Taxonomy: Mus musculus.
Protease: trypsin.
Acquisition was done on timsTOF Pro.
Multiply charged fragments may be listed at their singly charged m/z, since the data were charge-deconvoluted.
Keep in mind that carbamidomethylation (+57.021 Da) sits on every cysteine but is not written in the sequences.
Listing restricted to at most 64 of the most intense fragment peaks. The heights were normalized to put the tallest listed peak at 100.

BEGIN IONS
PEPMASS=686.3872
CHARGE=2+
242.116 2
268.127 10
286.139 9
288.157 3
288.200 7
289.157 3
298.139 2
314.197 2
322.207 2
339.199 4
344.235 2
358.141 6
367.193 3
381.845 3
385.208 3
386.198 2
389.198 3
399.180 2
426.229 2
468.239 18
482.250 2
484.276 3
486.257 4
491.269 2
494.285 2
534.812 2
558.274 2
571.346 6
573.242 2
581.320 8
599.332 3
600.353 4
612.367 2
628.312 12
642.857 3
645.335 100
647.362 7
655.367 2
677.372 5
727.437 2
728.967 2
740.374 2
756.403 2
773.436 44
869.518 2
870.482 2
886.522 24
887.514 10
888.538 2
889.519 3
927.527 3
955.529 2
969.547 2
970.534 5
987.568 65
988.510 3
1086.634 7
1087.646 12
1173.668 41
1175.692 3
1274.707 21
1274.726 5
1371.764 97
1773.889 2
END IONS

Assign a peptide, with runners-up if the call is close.
PTSVTLKPMEIR (0.99)

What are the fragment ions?
y2 at 288.200; y5 at 645.335; y6 at 773.436; y7 at 886.522; y8 at 987.568; y8²⁺ at 494.285; y9 at 1086.634; y10 at 1173.668; y11 at 1274.707; b3 at 286.139; b4 at 385.208; b5 at 486.257; b6 at 599.332; b7 at 727.437; b9 at 955.529; y5-NH3 at 628.312; y6-NH3 at 756.403; y8-H2O at 969.547; y8-NH3 at 970.534; y9-H2O²⁺ at 534.812; b3-H2O at 268.127; b4-H2O at 367.193; b5-H2O at 468.239; b6-H2O at 581.320; a6 at 571.346; precursor-H2O²⁺ at 677.372; precursor at 1371.764; internal TSV at 288.157; internal PME at 358.141